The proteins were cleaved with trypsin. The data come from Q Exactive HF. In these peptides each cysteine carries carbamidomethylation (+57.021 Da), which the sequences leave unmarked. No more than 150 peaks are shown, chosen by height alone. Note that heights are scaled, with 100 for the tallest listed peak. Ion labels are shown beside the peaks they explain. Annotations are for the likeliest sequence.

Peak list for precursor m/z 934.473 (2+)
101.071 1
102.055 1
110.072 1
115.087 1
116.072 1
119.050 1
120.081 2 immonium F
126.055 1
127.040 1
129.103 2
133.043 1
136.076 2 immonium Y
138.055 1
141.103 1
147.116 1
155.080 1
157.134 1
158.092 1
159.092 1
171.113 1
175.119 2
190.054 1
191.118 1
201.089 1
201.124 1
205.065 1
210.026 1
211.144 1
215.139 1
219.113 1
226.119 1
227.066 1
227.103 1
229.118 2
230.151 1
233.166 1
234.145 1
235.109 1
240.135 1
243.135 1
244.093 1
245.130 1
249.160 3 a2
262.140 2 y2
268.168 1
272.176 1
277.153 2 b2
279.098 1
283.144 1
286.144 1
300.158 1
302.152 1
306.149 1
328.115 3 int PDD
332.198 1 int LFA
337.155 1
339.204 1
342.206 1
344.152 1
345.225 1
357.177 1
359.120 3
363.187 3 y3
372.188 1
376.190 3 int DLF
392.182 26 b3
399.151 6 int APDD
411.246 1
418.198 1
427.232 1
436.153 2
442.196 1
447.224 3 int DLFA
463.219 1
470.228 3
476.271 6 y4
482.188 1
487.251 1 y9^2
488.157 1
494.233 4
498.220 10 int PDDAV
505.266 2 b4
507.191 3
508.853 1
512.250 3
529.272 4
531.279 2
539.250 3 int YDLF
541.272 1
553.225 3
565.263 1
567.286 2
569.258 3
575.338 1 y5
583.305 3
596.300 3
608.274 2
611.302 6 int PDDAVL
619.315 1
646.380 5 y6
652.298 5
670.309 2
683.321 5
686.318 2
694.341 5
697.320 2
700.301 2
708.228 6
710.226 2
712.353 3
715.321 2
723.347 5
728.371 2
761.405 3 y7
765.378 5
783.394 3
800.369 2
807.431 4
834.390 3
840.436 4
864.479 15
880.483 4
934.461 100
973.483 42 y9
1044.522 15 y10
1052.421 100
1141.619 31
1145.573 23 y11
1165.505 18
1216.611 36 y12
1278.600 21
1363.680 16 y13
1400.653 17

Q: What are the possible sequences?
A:
1) IYDLFATAPDDAVLTKD: 99%

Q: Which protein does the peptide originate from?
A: SET domain-containing protein (TGVEG_227390, V4ZBW9, Toxoplasma gondii), residues 1050 to 1066 (not unique: other genes encoding it, 1).

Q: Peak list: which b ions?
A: b2, b3 and b4.

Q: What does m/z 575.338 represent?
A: m/z 575.338 represents y5, namely the last 5 residues (VLTKD), charge 1+.

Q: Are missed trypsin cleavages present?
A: 1, namely after K16.